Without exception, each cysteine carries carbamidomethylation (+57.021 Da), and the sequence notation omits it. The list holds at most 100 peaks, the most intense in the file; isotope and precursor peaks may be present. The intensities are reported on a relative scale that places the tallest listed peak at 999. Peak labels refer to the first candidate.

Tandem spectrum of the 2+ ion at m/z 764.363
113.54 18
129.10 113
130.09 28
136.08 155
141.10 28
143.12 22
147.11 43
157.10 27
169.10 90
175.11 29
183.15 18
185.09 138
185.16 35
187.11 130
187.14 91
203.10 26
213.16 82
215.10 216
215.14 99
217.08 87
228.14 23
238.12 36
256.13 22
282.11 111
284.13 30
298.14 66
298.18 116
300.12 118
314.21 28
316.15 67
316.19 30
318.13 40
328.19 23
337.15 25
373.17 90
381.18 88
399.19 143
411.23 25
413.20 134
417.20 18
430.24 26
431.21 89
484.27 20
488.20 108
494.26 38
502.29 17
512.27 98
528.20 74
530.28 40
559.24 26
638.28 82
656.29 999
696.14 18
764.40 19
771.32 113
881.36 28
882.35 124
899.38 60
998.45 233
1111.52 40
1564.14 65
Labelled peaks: y1 +K (147.11), y3 +N[-17.0265]E (373.17), y4 +D (488.20), y5 +A (559.24), y6 +P (656.29), y7 +D (771.32), y8 +Q (899.38), y9 +V (998.45), y10 +L (1111.52), b2 +VD (215.10), b3 +T (316.15), b4 +T (417.20), b5 +L (530.28), y1-H2O (129.10), y1-NH3 (130.09), y6-H2O (638.28), y8-H2O (881.36), y8-NH3 (882.35), b3-H2O (298.14), b4-H2O (399.19), b5-H2O (512.27), a2 (187.11), a5 (502.29), internal PA-CO (141.10), internal PA (169.10), internal TT-CO (175.11), internal TT-H2O (185.09), internal LV-CO (185.16), internal TL-CO (187.14), internal TT (203.10), internal LV (213.16), internal TL (215.14), internal DT (217.08), internal VQ (228.14), internal DPA (284.13), internal TTL-H2O (298.18), internal DTT-H2O (300.12), internal TLV (314.21), internal TTL (316.19), internal DTT (318.13), internal DTTL (431.21)
Putative peptide: VDTTLVQDPADN[-17.0265]EK
Match probability: 75%
Other contenders: something else (prob. 25%)
Measured neutral mass: 1526.711 Da

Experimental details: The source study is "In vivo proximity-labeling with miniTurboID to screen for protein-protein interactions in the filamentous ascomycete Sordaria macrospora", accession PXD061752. The sample under study is from Sordaria macrospora. Mycelium grown 3 days in BMM, biotin pulse; lysis, Strep-Tactin affinity capture of biotinylated proteins, SDS-PAGE, in-gel trypsin digestion, C18 StageTips; nanoLC C18 on Q Exactive HF, data-dependent top10 HCD; MaxQuant LFQ. Sample details: material: mycelium, biotin affinity-enriched proteins; medium: Biomalt maize medium. Protein digestion was performed with trypsin. Instrument: Q Exactive HF. Fragment m/z values are singly charged equivalents where a charge could be assigned, and as recorded otherwise.